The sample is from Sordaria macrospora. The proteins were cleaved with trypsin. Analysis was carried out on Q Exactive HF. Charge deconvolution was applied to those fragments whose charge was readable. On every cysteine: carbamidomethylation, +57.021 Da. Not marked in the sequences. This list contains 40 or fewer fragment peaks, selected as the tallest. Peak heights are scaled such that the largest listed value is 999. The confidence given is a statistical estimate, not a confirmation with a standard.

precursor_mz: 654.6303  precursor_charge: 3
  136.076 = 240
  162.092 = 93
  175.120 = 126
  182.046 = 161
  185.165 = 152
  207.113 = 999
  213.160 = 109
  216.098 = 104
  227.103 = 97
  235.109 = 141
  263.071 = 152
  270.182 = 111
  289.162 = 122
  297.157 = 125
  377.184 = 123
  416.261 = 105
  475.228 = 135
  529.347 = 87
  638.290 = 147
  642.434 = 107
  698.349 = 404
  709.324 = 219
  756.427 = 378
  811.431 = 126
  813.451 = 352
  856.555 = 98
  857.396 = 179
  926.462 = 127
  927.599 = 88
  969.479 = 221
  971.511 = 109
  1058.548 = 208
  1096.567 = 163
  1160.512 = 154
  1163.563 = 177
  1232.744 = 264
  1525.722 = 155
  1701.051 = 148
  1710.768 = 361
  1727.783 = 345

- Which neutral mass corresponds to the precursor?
  1960.869 Da, which is the difference m/z − 1.00728 multiplied by 3.

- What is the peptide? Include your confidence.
  SFSDSQFGHIFAYGENR
Estimated confidence: very high

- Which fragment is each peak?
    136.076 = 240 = immonium Y
  162.092 = 93 = none
  175.120 = 126 = y1
  182.046 = 161 = none
  185.165 = 152 = none
  207.113 = 999 = a2
  213.160 = 109 = none
  216.098 = 104 = int. SQ
  227.103 = 97 = none
  235.109 = 141 = b2
  263.071 = 152 = none
  270.182 = 111 = none
  289.162 = 122 = y2
  297.157 = 125 = none
  377.184 = 123 = none
  416.261 = 105 = none
  475.228 = 135 = y4
  529.347 = 87 = none
  638.290 = 147 = y5
  642.434 = 107 = none
  698.349 = 404 = none
  709.324 = 219 = y6
  756.427 = 378 = none
  811.431 = 126 = none
  813.451 = 352 = none
  856.555 = 98 = none
  857.396 = 179 = none
  926.462 = 127 = none
  927.599 = 88 = none
  969.479 = 221 = y8
  971.511 = 109 = none
  1058.548 = 208 = none
  1096.567 = 163 = none
  1160.512 = 154 = none
  1163.563 = 177 = y10
  1232.744 = 264 = none
  1525.722 = 155 = y13
  1701.051 = 148 = none
  1710.768 = 361 = y15-NH3
  1727.783 = 345 = y15

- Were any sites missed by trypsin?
  No missed sites.

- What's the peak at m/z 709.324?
  The ion y6 gives the peak at m/z 709.324; it corresponds to the last 6 residues (AYGENR), charge 1+.